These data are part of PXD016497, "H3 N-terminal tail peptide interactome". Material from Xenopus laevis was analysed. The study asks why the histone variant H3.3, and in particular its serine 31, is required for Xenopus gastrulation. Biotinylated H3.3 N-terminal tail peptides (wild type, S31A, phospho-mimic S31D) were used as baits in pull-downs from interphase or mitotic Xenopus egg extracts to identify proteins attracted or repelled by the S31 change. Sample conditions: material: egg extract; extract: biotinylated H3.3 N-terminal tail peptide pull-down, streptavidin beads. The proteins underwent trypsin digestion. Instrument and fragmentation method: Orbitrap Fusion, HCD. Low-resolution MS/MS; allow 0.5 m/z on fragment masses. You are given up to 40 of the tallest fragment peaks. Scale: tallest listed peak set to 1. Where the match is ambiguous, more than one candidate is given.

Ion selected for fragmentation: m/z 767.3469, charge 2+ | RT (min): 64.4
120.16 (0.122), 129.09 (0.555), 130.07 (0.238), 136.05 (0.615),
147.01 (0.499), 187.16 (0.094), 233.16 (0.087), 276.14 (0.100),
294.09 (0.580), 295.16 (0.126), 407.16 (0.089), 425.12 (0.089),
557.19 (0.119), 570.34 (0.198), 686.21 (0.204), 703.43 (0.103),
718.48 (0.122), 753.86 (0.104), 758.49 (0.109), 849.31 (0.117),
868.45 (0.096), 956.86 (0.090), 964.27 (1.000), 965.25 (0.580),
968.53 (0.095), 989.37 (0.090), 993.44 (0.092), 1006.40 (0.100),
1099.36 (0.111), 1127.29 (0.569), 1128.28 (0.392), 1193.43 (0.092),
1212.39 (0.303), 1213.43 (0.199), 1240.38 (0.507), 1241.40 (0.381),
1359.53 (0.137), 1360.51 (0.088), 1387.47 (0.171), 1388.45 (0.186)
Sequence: [Acetyl]-GARDDEYDYLFK
Est. probability: 99%
Error: +0.6 ppm; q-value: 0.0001; Order not fixed by the main ion series: G1-D5
Peak labels: 120.16 imm. F; 129.09 y1-H2O; 136.05 imm. Y; 147.01 y1; 276.14 y2-H2O; 294.09 y2; 407.16 y3; 425.12 b4-NH3; 557.19 b5; 570.34 y4; 686.21 b6; 758.49 precursor-H2O^2; 849.31 b7; 964.27 b8; 965.25 b8 13C; 1099.36 a9; 1127.29 b9; 1128.28 b9 13C; 1240.38 b10; 1241.40 b10 13C; 1359.53 a11; 1387.47 b11; 1388.45 b11 13C